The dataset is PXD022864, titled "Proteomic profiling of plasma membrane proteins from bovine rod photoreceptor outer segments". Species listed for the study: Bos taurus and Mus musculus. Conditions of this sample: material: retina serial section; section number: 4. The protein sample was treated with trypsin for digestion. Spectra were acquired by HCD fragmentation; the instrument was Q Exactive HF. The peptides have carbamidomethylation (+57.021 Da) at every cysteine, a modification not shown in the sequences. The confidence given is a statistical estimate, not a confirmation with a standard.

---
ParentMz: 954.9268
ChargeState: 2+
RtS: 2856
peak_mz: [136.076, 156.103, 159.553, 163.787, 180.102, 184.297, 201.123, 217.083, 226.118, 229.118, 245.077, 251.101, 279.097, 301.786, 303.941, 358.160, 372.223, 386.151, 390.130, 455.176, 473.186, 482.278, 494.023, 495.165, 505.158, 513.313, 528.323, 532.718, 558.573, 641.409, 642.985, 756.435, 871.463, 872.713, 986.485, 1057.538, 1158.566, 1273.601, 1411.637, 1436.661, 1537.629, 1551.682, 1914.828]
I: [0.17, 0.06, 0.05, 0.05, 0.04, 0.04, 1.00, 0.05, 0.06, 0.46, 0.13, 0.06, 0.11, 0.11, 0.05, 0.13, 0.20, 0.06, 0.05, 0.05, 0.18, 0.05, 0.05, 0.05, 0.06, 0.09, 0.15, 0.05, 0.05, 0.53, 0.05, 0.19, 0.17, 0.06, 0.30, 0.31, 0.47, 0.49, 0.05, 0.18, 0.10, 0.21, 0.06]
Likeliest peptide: DIEDYDTADDDLRPQK, secure
Elemental formula: C79H121N21O34 | Theoretical neutral mass: 1907.8385 Da | Mass error: +0.3 ppm | Bond coverage: 12 of 15 | Neutral mass: 1907.839 Da
Assigned peaks:
y3: 372.223
y4: 528.323
y5: 641.409
y6: 756.435
y7: 871.463
y8: 986.485
y9: 1057.538
y10: 1158.566
y11: 1273.601
y12: 1436.661
y13: 1551.682
b2: 229.118
b3: 358.160
b4: 473.186
b13: 1537.629
b4-H2O: 455.176
a2: 201.123
int DT: 217.083
int PQ: 226.118
int ED: 245.077
int DY-CO: 251.101
int DY: 279.097
imm. Y: 136.076